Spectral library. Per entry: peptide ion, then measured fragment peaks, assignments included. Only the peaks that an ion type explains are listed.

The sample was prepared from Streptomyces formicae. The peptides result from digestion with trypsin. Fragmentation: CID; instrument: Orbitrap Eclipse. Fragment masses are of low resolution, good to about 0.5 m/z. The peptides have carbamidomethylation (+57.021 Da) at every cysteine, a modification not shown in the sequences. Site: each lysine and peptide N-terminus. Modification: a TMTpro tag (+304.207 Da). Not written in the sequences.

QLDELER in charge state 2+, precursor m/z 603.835
175.1	5	y1
417.3	19	y3
546.2	97	y4
594.6	40	precursor-18^2+
661.4	100	b3 or y5
790.4	38	b4
886.5	5	b5-17
903.5	18	b5
1032.5	48	b6
ID confidence: 0.99